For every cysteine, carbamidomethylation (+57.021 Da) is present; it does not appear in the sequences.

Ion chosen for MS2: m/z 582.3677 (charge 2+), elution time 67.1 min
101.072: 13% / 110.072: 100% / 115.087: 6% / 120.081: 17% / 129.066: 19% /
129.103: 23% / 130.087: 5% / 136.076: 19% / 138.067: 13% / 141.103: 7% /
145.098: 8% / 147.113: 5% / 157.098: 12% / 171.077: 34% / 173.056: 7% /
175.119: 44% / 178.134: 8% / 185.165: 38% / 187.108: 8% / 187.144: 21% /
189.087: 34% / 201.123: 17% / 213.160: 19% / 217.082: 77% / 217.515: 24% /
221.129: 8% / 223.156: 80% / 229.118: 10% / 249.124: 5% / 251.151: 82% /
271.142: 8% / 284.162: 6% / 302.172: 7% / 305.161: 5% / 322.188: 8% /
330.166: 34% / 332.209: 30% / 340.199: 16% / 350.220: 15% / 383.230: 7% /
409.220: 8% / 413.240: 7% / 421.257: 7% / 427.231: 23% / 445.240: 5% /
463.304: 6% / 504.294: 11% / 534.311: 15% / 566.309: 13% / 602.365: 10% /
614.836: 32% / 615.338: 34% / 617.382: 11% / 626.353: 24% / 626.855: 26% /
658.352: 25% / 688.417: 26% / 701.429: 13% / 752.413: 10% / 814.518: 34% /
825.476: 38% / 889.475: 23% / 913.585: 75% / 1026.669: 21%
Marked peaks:
* 175.119 = y1
* 602.365 = y5
* 701.429 = y6
* 814.518 = y7
* 913.585 = y8
* 1026.669 = y9
* 251.151 = b2
* 350.220 = b3
* 463.304 = b4
* 332.209 = b3-18
* 223.156 = a2
* 110.072 = immonium H
Putative peptide: HLVLVVNTLR, near certain, 99%
Calculated mass: 1162.7186 Da | Error: +1.9 ppm | Backbone bonds with an ion: 6 of 9 | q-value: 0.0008 | Measured neutral mass: 1162.721 Da

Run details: In terms of species, the sample is from Homo sapiens. Sample details: strain: U2OS; material: cells; treatment: MG132 (proteasome inhibitor); dose: 10 µM; time: 4 h; medium: DMEM with 10% fetal bovine serum; extract: diGly (K-ε-GG) antibody enrichment; fraction: pool P2. Protein digestion was performed with trypsin. Fragmentation: HCD; instrument: Q Exactive.